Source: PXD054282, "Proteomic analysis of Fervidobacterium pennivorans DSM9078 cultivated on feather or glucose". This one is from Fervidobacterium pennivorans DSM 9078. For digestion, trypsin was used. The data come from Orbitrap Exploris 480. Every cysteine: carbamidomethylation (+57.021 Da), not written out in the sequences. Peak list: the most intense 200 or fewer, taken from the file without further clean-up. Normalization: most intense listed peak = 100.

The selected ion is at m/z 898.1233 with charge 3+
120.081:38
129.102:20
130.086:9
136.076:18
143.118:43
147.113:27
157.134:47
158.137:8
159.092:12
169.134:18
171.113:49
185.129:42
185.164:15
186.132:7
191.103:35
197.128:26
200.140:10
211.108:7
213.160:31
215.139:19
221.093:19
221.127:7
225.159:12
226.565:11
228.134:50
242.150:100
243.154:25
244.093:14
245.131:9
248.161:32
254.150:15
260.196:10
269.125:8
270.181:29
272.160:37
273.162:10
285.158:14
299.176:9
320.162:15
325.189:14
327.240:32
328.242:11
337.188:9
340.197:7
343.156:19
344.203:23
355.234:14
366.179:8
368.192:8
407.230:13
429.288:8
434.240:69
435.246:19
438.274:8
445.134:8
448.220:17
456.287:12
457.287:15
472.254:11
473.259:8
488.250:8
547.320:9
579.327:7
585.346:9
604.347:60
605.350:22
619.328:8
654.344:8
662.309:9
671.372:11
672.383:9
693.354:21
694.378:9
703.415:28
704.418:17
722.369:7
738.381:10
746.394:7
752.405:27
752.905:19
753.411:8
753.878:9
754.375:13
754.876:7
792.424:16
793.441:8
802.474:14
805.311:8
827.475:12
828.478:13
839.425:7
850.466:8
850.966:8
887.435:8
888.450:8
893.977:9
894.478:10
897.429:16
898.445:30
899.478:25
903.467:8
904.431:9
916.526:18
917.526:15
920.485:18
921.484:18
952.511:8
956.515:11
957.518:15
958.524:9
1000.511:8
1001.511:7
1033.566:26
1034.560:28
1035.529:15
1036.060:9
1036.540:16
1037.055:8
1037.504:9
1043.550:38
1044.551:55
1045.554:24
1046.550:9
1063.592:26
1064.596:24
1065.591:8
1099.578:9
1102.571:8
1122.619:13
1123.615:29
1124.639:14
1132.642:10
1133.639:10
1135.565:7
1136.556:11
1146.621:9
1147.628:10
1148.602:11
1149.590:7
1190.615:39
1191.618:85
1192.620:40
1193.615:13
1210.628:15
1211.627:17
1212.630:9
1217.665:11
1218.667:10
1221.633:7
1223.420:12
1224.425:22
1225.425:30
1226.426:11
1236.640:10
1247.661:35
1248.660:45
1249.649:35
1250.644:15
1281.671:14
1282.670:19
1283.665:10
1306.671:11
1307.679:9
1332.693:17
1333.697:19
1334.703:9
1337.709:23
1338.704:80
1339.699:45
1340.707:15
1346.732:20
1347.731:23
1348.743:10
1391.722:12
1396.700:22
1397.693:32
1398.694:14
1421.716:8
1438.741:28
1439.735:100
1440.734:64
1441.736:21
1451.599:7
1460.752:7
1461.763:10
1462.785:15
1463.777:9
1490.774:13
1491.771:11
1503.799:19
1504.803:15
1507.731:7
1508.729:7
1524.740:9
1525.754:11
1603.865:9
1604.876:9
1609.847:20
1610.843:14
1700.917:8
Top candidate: FSNCIGNLSPVPVAHFITPFSPYK (low)
Precursor neutral mass: 2691.348 Da
Identified fragments: F immonium at 120.08; y1-H2O at 129.10; y1-NH3 at 130.09; Y immonium at 136.08; y1 at 147.11; y3 at 407.23; y11²⁺ at 654.34; y6 at 738.38; y13²⁺ at 752.41; y13²⁺+i at 752.91; y13²⁺+2i at 753.41; y7 at 839.43; y15²⁺ at 850.47; y15²⁺+i at 850.97; y16²⁺ at 893.98; y16²⁺+i at 894.48; y8 at 952.51; y19²⁺ at 1036.06; y9 at 1099.58; y10 at 1236.64; y13 at 1503.80; y13+i at 1504.80
Likely co-fragmented peptide: YGVQVDVIQVNFGDIK (2+), giving b2 at 221.09; y2 at 260.20; b3 at 320.16; b4 at 448.22; y6 at 693.35; y7 at 792.42; y8 at 920.49; y9 at 1033.57; y10 at 1132.64; y11 at 1247.66; y12 at 1346.73